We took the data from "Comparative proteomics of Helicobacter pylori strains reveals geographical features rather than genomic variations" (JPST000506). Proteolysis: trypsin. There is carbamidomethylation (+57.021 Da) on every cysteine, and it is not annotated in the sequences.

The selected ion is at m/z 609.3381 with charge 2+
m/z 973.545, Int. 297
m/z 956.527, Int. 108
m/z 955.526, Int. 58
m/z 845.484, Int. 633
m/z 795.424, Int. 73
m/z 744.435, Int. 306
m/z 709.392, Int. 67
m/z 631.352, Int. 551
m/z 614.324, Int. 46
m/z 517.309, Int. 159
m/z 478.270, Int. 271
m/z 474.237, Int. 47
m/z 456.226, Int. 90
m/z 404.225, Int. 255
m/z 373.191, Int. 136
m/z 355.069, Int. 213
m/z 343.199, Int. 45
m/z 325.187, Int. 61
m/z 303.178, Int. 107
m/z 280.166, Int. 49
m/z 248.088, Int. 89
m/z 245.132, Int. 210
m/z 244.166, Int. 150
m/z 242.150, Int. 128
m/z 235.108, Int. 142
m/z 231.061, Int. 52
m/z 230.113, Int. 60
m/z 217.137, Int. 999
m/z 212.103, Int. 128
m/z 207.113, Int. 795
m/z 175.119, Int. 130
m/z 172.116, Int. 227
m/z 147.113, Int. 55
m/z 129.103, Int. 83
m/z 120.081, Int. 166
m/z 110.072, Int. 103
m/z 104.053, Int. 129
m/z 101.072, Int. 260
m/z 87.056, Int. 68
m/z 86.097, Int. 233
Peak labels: y1 (175.119) | y2 (303.178) | y3 (404.225) | y4 (517.309) | y5 (631.352) | y6 (744.435) | y7 (845.484) | y8 (973.545) | b2 (245.132) | b3 (373.191) | b4 (474.237) | y5-NH3 (614.324) | y8-H2O (955.526) | y8-H2O++ (478.270) | b4-H2O (456.226) | a2 (217.137) | int QT-H2O (212.103) | int QT (230.113) | int LQ (242.150) | int LQT-H2O (325.187) | int LQT (343.199) | imm(L/I) (86.097) | imm(N) (87.056) | imm(Q) (101.072) | imm(M) (104.053)
Sequence: MLQTINLTQR
Confidence: 99%
Not ruled out: nothing close
PTMs: none; Molecular formula: C51H92N16O16S; Monoisotopic mass: 1216.6598 Da; Neutral mass: 1216.662 Da